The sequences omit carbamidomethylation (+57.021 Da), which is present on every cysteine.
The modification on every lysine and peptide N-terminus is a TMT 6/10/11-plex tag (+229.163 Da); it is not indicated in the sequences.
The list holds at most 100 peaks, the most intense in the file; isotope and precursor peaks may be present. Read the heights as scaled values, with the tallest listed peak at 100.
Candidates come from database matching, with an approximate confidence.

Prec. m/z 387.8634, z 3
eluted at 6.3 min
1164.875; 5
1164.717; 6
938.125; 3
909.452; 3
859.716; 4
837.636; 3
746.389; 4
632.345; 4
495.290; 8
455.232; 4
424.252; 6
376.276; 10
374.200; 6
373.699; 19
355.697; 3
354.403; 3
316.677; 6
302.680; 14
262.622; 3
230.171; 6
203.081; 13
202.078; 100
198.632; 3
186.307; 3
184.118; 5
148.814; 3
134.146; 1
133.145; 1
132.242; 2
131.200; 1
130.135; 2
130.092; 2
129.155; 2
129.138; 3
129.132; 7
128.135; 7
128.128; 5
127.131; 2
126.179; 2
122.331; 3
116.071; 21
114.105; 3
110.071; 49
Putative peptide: HGAHNYHP
Conf.: 0.99
Precursor mass error: +0.5 ppm
Explained intensity: 46%
Bond coverage: 7 of 7
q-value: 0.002
Precursor neutral mass: 1160.568 Da
Termini: one end was not made by the enzyme
Fragment assignments:
m/z 110.071: H immonium
m/z 116.071: y1
m/z 127.131: reporter ion
m/z 128.128: reporter ion
m/z 128.135: reporter ion
m/z 129.132: reporter ion
m/z 129.138: reporter ion
m/z 130.135: reporter ion
m/z 184.118: b1++
m/z 230.171: whole tag
m/z 316.677: b4++
m/z 373.699: b5++
m/z 374.200: b5++ isotope
m/z 424.252: b2
m/z 455.232: b6++
m/z 495.290: b3
m/z 632.345: b4
m/z 746.389: b5
m/z 909.452: b6

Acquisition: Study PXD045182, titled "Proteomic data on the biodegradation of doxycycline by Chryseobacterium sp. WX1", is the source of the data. Biological source: Chryseobacterium sp. P567. Experimental condition: strain: WX1; material: cells; time: 24 h; medium: doxycycline degradation medium. Digest: trypsin. Which instrument and fragmentation? Orbitrap Exploris 480 and HCD.